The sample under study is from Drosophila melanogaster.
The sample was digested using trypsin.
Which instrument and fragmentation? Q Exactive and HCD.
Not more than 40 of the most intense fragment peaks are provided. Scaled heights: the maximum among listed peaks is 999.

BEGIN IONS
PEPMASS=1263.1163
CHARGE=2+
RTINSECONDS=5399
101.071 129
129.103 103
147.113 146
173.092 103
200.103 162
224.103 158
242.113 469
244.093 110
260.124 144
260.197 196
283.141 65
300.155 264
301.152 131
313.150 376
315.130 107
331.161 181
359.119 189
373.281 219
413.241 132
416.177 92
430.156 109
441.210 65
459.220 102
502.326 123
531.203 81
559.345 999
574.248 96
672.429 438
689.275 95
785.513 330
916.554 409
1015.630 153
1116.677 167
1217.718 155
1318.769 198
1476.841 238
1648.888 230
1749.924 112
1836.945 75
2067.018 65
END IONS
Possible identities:
1) ASTAQDDSTGDGTTTTVMLIGELLK: confident
Modifications: none
Monoisotopic mass: 2524.2214 Da
Matched intensity: 96%
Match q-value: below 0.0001
What each peak is:
y5: 559.345
b3-H2O: 242.113
y6: 672.429
y8: 916.554
b4-H2O: 313.150
y7: 785.513
internal-IGE: 300.155
y14: 1476.841
y16: 1648.888
y3: 373.281
y12: 1318.769
y2: 260.197
internal-QDD: 359.119
b4: 331.161
y10: 1116.677
internal-AQ: 200.103
y11: 1217.718
y9: 1015.630
y1: 147.113
b3: 260.124
internal-LIGE: 413.241
internal-TAQ: 301.152
Q immonium: 101.071
y4: 502.326
y17: 1749.924
internal-QD: 244.093
internal-AQDD: 430.156
internal-AQD: 315.130
y1-H2O: 129.103
internal-TA: 173.092
b5: 459.220
b6: 574.248
b7: 689.275
internal-TAQD: 416.177
internal-TAQ-H2O: 283.141
b5-H2O: 441.210
y20: 2067.018